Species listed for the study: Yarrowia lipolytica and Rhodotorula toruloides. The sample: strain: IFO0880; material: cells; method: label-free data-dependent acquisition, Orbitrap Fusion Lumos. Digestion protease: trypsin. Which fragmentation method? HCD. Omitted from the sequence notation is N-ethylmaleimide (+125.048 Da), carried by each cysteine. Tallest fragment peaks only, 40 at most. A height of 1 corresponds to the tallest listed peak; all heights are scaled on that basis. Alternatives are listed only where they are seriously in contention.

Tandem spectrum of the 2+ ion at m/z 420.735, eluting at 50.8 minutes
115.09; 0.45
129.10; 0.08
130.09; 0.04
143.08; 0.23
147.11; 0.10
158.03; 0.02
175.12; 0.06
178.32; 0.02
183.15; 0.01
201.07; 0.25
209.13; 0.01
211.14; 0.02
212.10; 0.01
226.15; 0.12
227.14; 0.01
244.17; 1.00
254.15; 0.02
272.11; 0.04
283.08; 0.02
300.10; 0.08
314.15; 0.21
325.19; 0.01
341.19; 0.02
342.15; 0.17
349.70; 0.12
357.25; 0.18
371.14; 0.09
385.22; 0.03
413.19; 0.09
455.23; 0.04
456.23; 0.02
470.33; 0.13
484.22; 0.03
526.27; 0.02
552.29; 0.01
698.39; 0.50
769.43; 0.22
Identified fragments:
147.11 → y1
244.17 → y2
357.25 → y3
470.33 → y4
698.39 → y5
349.70 → y5(2+)
769.43 → y6
385.22 → y6(2+)
143.08 → b2
371.14 → b3
484.22 → b4
129.10 → y1-H2O
130.09 → y1-NH3
226.15 → y2-H2O
227.14 → y2-NH3
341.19 → y5-NH3(2+)
115.09 → a2
456.23 → a4
183.15 → internal LP-CO
211.14 → internal LP
272.11 → internal AC-CO
300.10 → internal AC
314.15 → internal CL-CO
342.15 → internal CL
413.19 → internal ACL
455.23 → internal CLL
526.27 → internal ACLL
552.29 → internal CLLP
Possible peptides:
1. AACLLPK - 0.99
Modified residues: only the fixed ones | Theoretical neutral mass: 839.4575 Da | Explained intensity: 91% | Source protein: Albumin (ALB, P02768) | Residues: 199-205